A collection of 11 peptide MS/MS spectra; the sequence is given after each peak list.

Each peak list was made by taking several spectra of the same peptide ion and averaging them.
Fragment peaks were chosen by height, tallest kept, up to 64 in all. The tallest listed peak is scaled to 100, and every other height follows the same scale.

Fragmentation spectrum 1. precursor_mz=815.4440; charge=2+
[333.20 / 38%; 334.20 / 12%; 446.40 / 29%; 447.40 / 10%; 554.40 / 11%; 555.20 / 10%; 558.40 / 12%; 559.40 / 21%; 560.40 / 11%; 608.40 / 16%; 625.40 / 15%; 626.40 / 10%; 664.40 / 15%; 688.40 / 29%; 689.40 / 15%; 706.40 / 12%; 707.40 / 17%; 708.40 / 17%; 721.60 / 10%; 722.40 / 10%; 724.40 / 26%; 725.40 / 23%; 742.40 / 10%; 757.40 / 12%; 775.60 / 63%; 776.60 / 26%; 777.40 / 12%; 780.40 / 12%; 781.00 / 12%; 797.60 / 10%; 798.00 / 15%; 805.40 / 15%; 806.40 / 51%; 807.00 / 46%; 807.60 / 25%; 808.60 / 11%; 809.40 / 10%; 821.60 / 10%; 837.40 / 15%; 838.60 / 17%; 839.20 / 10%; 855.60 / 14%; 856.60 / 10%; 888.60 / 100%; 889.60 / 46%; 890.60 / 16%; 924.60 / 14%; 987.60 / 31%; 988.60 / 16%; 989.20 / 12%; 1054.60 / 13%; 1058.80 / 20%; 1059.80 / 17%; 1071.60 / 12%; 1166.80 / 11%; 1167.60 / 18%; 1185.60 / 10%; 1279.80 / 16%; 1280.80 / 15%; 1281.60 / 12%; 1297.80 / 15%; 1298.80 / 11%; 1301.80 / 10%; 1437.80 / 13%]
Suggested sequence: GLGTNEAVLSEILGTR
Match confidence: 99%
Ions assigned:
| m/z | ion |
|---|---|
| 333.20 | y3 |
| 446.40 | y4 |
| 559.40 | y5 |
| 688.40 | y6 |
| 775.60 | y7 |
| 888.60 | y8 |
| 987.60 | y9 |
| 1058.80 | y10 |
| 1301.80 | y12 |
| 742.40 | b8 |
| 855.60 | b9 |
| 1071.60 | b11 |
| 1297.80 | b13 |
| 757.40 | y7-H2O |
| 554.40 | b6-H2O |
| 625.40 | b7-H2O |
| 724.40 | b8-H2O |
| 837.40 | b9-H2O |
| 924.60 | b10-H2O |
| 1054.60 | b11-NH3 |
| 1166.80 | b12-H2O |
| 1167.60 | b12-NH3 |
| 1279.80 | b13-H2O |
| 1437.80 | b15-H2O |
| 806.40 | parent-H2O++ |
| 447.40 | y4 isotope |
| 689.40 | y6 isotope |
| 776.60 | y7 isotope |
| 856.60 | b9 isotope |
| 889.60 | y8 isotope |
| 988.60 | y9 isotope |
| 1059.80 | y10 isotope |
| 1280.80 | b13-H2O isotope |
| 1298.80 | b13 isotope |

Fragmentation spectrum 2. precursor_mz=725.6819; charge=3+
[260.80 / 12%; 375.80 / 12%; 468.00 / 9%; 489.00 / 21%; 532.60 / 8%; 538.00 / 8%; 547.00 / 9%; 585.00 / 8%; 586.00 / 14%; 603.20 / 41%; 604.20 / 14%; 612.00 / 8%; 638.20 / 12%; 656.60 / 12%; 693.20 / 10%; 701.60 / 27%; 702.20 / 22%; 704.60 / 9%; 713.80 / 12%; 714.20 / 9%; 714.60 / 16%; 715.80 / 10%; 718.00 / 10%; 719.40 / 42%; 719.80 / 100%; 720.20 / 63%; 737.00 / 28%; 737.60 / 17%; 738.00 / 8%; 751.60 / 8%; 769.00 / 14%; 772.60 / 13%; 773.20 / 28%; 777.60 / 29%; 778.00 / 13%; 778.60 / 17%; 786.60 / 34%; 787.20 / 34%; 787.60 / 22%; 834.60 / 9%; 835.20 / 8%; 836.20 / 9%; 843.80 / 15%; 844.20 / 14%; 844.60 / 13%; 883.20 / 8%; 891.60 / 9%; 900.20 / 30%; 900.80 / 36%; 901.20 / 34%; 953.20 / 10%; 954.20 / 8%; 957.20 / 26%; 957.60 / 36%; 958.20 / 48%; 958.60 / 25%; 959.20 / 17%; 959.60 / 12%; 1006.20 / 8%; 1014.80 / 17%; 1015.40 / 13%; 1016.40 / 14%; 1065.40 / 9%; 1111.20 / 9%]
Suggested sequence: HATQDEVTASAYQAVNLDNK
Match confidence: 99%
Ions assigned:
| m/z | ion |
|---|---|
| 260.80 | y2 |
| 489.00 | y4 |
| 603.20 | y5 |
| 702.20 | y6 |
| 773.20 | y7 |
| 901.20 | y8 |
| 532.60 | y9++ |
| 612.00 | y11++ |
| 953.20 | b9 |
| 1111.20 | b11 |
| 701.60 | b13++ |
| 787.20 | b15++ |
| 843.80 | b16++ |
| 900.80 | b17++ |
| 958.20 | b18++ |
| 1014.80 | b19++ |
| 585.00 | y5-H2O |
| 883.20 | y8-H2O |
| 719.80 | parent-H2O+++ |
| 604.20 | y5 isotope |

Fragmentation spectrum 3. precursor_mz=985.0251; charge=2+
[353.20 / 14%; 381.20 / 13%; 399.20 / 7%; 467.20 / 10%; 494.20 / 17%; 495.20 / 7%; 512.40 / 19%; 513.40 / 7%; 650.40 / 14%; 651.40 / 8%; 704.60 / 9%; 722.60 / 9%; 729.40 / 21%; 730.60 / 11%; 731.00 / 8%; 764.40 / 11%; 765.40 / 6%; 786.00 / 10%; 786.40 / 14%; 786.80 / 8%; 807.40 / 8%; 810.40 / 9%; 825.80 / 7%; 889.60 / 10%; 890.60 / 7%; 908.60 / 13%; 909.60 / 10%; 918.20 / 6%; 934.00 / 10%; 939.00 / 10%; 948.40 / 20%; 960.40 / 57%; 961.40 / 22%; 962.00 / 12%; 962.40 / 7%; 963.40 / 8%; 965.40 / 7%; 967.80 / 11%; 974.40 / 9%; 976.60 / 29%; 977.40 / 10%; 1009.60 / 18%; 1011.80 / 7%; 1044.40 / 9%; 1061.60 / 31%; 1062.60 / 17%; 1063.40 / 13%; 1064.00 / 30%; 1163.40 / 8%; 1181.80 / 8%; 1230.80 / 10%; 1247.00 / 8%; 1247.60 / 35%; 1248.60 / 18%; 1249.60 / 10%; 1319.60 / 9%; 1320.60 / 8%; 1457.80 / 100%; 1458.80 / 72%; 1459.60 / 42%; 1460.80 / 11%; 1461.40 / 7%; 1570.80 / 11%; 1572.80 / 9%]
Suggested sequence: EGVILPIWTPVNPSFGDK
Match confidence: 90%
Ions assigned:
| m/z | ion |
|---|---|
| 650.40 | y6 |
| 764.40 | y7 |
| 960.40 | y9 |
| 1061.60 | y10 |
| 1247.60 | y11 |
| 1457.80 | y13 |
| 729.40 | y13++ |
| 1570.80 | y14 |
| 786.00 | y14++ |
| 399.20 | b4 |
| 512.40 | b5 |
| 722.60 | b7 |
| 908.60 | b8 |
| 1009.60 | b9 |
| 381.20 | b4-H2O |
| 704.60 | b7-H2O |
| 513.40 | b5 isotope |
| 651.40 | y6 isotope |
| 765.40 | y7 isotope |
| 961.40 | y9 isotope |
| 1062.60 | y10 isotope |
| 1248.60 | y11 isotope |
| 1458.80 | y13 isotope |

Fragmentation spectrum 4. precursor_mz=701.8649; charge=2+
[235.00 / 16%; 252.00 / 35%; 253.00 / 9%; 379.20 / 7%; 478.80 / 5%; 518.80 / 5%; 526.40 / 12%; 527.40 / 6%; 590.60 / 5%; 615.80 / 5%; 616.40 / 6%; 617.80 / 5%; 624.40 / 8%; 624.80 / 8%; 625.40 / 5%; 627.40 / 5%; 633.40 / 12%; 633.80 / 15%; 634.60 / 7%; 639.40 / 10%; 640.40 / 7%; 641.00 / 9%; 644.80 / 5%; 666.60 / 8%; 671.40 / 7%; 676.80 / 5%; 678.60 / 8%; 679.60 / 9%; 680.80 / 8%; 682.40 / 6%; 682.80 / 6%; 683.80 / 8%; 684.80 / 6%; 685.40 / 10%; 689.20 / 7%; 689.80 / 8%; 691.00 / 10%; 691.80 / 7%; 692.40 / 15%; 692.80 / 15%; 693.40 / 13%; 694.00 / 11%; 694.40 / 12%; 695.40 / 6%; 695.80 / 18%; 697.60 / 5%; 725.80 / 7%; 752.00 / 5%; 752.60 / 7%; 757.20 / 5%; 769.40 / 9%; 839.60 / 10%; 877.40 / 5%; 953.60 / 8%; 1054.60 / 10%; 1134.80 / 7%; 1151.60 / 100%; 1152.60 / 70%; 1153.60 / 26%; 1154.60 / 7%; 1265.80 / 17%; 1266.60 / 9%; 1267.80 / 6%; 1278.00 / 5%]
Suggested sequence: HNPTNSILFFGR
Match confidence: 99%
Ions assigned:
| m/z | ion |
|---|---|
| 379.20 | y3 |
| 526.40 | y4 |
| 639.40 | y5 |
| 752.60 | y6 |
| 839.60 | y7 |
| 953.60 | y8 |
| 1054.60 | y9 |
| 1151.60 | y10 |
| 1265.80 | y11 |
| 633.80 | y11++ |
| 252.00 | b2 |
| 877.40 | b8 |
| 624.40 | y11-H2O++ |
| 235.00 | b2-NH3 |
| 692.80 | parent-H2O++ |
| 527.40 | y4 isotope |
| 1152.60 | y10 isotope |

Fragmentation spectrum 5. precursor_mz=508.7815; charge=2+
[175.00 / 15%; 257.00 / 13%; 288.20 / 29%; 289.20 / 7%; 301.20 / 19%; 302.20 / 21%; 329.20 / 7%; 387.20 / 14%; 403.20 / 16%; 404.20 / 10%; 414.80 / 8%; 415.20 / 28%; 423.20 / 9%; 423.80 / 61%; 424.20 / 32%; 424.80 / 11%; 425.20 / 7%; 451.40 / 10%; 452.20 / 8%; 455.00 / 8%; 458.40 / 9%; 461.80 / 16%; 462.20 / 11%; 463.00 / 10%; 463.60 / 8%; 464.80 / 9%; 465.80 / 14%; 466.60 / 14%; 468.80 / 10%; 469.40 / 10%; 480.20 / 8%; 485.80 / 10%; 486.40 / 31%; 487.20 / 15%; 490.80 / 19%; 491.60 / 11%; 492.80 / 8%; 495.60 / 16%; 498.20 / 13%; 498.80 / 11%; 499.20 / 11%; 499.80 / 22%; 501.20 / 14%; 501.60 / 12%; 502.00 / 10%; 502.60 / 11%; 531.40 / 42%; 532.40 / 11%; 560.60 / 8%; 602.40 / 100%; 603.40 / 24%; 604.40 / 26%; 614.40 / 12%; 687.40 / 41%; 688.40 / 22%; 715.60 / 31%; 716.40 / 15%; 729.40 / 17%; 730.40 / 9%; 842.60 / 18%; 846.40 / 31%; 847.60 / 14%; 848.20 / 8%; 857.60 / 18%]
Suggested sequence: AVMLAQDIR
Match confidence: 99%
Ions assigned:
| m/z | ion |
|---|---|
| 175.00 | y1 |
| 288.20 | y2 |
| 403.20 | y3 |
| 531.40 | y4 |
| 602.40 | y5 |
| 715.60 | y6 |
| 846.40 | y7 |
| 423.80 | y7++ |
| 302.20 | b3 |
| 415.20 | b4 |
| 486.40 | b5 |
| 614.40 | b6 |
| 729.40 | b7 |
| 842.60 | b8 |
| 499.80 | parent-H2O++ |
| 532.40 | y4 isotope |
| 603.40 | y5 isotope |
| 716.40 | y6 isotope |
| 730.40 | b7 isotope |
| 847.60 | y7 isotope |

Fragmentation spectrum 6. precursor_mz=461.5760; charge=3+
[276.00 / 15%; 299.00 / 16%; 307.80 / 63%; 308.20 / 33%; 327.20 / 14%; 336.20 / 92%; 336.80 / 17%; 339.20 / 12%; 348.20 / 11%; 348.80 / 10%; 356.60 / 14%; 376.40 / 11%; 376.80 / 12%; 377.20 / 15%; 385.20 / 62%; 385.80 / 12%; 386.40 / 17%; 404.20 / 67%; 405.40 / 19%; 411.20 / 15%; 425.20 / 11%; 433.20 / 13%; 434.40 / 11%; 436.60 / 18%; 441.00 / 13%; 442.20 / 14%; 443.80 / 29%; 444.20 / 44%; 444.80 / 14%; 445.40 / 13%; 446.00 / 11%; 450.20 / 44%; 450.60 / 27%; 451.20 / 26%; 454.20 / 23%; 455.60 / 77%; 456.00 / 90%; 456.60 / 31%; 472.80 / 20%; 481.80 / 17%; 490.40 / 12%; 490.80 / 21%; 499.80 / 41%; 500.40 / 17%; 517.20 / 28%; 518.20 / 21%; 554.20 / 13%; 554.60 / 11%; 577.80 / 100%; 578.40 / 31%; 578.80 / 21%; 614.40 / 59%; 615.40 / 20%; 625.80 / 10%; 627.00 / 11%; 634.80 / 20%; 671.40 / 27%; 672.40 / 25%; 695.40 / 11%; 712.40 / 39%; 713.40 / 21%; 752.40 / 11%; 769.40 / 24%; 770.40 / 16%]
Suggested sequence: NNRPTEGPLQTR
Match confidence: 99%
Ions assigned:
| m/z | ion |
|---|---|
| 404.20 | y3 |
| 614.40 | y5 |
| 307.80 | y5++ |
| 671.40 | y6 |
| 336.20 | y6++ |
| 499.80 | y9++ |
| 577.80 | y10++ |
| 712.40 | b6 |
| 769.40 | b7 |
| 490.40 | b9++ |
| 385.20 | b3 or b7++ |
| 455.60 | parent-H2O+++ |
| 405.40 | y3 isotope |
| 615.40 | y5 isotope |
| 713.40 | b6 isotope |

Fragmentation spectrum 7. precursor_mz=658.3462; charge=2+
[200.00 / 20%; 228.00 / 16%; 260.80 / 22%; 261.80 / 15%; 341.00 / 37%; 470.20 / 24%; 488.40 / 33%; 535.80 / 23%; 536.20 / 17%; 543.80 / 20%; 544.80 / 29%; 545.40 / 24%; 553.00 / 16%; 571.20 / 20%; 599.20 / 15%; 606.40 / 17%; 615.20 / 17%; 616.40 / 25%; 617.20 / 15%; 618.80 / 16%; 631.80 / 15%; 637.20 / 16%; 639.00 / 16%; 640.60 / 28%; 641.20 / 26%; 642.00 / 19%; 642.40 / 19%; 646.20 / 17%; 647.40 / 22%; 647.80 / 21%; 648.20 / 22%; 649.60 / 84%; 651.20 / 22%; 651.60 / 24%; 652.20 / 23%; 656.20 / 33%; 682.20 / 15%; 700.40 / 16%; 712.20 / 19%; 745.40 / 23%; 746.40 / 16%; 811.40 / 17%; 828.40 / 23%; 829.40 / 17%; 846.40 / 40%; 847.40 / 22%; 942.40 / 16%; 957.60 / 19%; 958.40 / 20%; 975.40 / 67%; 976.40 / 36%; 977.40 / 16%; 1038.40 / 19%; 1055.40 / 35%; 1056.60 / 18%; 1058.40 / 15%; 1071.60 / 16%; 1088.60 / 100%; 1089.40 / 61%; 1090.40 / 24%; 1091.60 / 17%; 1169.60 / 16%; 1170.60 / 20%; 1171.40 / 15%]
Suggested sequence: NIIETEQNLNK
Match confidence: 99%
Ions assigned:
| m/z | ion |
|---|---|
| 616.40 | y5 |
| 745.40 | y6 |
| 846.40 | y7 |
| 975.40 | y8 |
| 1088.60 | y9 |
| 544.80 | y9++ |
| 228.00 | b2 |
| 341.00 | b3 |
| 470.20 | b4 |
| 571.20 | b5 |
| 700.40 | b6 |
| 828.40 | b7 |
| 942.40 | b8 |
| 1055.40 | b9 |
| 1169.60 | b10 |
| 958.40 | y8-NH3 |
| 811.40 | b7-NH3 |
| 1038.40 | b9-NH3 |
| 200.00 | a2 |
| 488.40 | y4 or y8++ |
| 649.60 | parent-H2O++ |
| 847.40 | y7 isotope |
| 976.40 | y8 isotope |
| 1056.60 | b9 isotope |
| 1089.40 | y9 isotope |

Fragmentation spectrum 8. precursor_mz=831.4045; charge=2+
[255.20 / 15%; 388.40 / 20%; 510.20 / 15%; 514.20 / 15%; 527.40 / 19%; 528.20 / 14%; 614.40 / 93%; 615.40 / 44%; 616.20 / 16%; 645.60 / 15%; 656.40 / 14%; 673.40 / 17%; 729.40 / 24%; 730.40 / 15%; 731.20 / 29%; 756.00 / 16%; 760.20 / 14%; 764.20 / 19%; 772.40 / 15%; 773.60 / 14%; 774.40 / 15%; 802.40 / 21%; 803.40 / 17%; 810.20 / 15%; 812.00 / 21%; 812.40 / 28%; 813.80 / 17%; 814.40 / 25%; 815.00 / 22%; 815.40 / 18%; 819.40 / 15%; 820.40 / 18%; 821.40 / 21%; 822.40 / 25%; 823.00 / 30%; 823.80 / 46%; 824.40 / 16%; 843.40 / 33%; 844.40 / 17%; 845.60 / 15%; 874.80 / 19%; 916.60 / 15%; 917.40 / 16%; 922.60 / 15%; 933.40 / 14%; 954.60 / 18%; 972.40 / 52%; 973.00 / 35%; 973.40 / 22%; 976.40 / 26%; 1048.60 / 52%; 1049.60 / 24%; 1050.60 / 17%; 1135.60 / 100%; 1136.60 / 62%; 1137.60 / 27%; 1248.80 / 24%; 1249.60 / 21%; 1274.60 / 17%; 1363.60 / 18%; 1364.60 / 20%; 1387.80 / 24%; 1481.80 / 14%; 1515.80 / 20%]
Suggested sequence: LNADIYENDPELQK
Match confidence: 99%
Ions assigned:
| m/z | ion |
|---|---|
| 388.40 | y3 |
| 614.40 | y5 |
| 729.40 | y6 |
| 843.40 | y7 |
| 972.40 | y8 |
| 1135.60 | y9 |
| 1248.80 | y10 |
| 1363.60 | y11 |
| 527.40 | b5 |
| 819.40 | b7 |
| 933.40 | b8 |
| 1048.60 | b9 |
| 1274.60 | b11 |
| 1387.80 | b12 |
| 1515.80 | b13 |
| 954.60 | y8-H2O |
| 510.20 | b5-NH3 |
| 673.40 | b6-NH3 |
| 802.40 | b7-NH3 |
| 916.60 | b8-NH3 |
| 822.40 | parent-H2O++ |
| 615.40 | y5 isotope |
| 844.40 | y7 isotope |
| 1049.60 | b9 isotope |
| 1136.60 | y9 isotope |

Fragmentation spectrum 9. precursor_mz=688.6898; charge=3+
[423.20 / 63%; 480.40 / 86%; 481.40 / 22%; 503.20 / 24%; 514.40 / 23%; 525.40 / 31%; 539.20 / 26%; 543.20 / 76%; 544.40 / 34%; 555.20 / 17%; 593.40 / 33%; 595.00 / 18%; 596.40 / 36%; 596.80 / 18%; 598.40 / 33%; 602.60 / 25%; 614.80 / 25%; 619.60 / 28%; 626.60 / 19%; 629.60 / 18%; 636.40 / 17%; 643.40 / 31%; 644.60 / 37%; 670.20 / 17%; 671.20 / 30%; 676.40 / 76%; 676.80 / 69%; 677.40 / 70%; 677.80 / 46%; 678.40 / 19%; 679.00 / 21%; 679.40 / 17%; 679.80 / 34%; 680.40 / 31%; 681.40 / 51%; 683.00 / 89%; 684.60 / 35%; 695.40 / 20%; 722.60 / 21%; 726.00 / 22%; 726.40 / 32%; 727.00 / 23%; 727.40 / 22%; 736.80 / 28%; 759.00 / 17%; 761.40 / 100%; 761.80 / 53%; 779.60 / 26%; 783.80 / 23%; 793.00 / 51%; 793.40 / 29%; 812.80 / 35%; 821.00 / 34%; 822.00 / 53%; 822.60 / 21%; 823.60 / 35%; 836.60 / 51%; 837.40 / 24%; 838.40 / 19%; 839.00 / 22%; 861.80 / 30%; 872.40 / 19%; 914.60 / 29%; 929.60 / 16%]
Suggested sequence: ISAATVAVQGSGWGWLGFEK
Match confidence: 90%
Ions assigned:
| m/z | ion |
|---|---|
| 423.20 | y3 |
| 480.40 | y4 |
| 593.40 | y5 |
| 779.60 | y6 |
| 836.60 | y7 |
| 676.40 | y12++ |
| 726.00 | y13++ |
| 761.40 | y14++ |
| 861.80 | y16++ |
| 614.80 | b13++ |
| 643.40 | b14++ |
| 793.00 | b16++ |
| 695.40 | b8-H2O |
| 683.00 | parent-H2O+++ |
| 481.40 | y4 isotope |
| 837.40 | y7 isotope |

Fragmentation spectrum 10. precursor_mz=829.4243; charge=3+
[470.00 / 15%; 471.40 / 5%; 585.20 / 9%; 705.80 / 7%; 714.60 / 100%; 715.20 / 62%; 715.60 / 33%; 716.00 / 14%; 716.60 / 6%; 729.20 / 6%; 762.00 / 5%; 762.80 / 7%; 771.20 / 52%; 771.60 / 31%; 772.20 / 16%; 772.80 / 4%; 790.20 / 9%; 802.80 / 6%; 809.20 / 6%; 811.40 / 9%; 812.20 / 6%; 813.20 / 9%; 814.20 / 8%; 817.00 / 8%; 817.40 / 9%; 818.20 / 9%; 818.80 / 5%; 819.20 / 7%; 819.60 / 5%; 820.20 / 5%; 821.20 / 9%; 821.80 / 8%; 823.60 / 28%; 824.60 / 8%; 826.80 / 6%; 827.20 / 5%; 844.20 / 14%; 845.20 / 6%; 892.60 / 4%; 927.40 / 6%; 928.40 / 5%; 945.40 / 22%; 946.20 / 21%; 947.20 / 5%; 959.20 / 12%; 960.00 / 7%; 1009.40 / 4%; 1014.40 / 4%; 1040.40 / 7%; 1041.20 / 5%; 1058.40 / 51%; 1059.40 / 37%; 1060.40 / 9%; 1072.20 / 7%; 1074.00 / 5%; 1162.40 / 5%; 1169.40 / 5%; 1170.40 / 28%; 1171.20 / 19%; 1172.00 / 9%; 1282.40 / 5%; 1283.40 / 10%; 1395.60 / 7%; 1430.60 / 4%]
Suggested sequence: EELSM(ox)LILLPEETQDGSDPLLK
Match confidence: 90%
Ions assigned:
| m/z | ion |
|---|---|
| 470.00 | y4 |
| 585.20 | y5 |
| 729.20 | y7 |
| 844.20 | y8 |
| 714.60 | y13++ |
| 771.20 | y14++ |
| 1014.40 | y18++ |
| 945.40 | b8 |
| 1058.40 | b9 |
| 821.80 | b14++ |
| 827.20 | y8-NH3 |
| 927.40 | b8-H2O |
| 1040.40 | b9-H2O |
| 1395.60 | b12-H2O |
| 823.60 | parent-H2O+++ |
| 845.20 | y8 isotope |
| 1059.40 | b9 isotope |

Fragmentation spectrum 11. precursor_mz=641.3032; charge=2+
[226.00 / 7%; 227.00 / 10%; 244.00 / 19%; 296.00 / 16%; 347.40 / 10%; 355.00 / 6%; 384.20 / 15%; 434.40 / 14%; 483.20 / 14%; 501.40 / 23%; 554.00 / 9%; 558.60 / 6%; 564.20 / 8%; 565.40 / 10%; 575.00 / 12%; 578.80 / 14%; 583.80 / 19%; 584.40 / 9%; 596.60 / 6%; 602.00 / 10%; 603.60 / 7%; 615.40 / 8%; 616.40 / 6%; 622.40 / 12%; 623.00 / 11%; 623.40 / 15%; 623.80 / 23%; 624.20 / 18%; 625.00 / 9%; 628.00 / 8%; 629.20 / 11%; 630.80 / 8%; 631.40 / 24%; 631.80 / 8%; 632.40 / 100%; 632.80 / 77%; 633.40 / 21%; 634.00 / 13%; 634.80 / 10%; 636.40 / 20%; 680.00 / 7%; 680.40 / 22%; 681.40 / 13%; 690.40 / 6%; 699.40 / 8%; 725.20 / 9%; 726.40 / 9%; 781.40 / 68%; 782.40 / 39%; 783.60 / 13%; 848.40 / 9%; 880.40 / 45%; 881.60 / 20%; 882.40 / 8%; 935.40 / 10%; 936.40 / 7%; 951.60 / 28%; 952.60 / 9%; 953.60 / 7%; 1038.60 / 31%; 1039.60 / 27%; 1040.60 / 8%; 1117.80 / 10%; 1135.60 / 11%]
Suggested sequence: DQSAVTDMSSLK
Match confidence: 99%
Ions assigned:
| m/z | ion |
|---|---|
| 347.40 | y3 |
| 434.40 | y4 |
| 565.40 | y5 |
| 680.40 | y6 |
| 781.40 | y7 |
| 880.40 | y8 |
| 951.60 | y9 |
| 1038.60 | y10 |
| 244.00 | b2 |
| 501.40 | b5 |
| 848.40 | b8 |
| 935.40 | b9 |
| 1135.60 | b11 |
| 226.00 | b2-H2O |
| 227.00 | b2-NH3 |
| 384.20 | b4-H2O |
| 483.20 | b5-H2O |
| 699.40 | b7-H2O |
| 632.40 | parent-H2O++ |
| 782.40 | y7 isotope |
| 881.60 | y8 isotope |
| 936.40 | b9 isotope |
| 952.60 | y9 isotope |

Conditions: The sample was obtained from Danio rerio. Tandem mass spectra were obtained by CID. Fragment m/z values are accurate only to about 0.5.